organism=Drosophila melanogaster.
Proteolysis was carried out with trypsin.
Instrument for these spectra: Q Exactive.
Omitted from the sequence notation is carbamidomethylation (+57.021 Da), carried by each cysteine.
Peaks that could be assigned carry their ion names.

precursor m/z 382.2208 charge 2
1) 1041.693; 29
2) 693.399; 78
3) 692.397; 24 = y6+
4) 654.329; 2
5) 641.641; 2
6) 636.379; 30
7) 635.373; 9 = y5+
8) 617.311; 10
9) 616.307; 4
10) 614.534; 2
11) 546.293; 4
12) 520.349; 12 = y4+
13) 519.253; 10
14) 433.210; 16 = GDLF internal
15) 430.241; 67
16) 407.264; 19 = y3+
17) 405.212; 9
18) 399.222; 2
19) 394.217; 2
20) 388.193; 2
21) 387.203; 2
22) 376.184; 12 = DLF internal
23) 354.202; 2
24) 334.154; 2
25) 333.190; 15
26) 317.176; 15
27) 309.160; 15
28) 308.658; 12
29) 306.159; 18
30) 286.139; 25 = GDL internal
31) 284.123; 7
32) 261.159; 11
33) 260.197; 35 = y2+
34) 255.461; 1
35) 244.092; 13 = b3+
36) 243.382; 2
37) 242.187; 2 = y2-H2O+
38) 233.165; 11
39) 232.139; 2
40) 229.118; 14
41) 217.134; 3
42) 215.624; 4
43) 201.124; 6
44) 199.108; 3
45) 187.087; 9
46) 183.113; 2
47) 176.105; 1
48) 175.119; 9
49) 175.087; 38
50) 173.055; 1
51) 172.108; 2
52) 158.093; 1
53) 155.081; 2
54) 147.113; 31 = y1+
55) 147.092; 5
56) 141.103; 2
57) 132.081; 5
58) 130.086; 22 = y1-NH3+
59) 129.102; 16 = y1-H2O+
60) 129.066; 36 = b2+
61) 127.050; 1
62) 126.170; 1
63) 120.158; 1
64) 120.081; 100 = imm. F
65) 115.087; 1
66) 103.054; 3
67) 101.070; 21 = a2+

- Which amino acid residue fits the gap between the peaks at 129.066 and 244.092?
  Gap of 115.026 observed, consistent with residue mass 115.027 for aspartate (D).

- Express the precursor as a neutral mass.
  Using (m/z − 1.00728) × 2, the mass is 762.427 Da.

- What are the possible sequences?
  AGDLFLK [almost certain, 99%]

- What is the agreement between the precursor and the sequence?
  Expected m/z 382.2211; deviation -0.7 ppm.

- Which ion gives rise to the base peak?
  m/z: 120.081 | Ion: imm. F | Description: the immonium ion of phenylalanine

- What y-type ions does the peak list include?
  y1, y2, y3, y4, y5 and y6.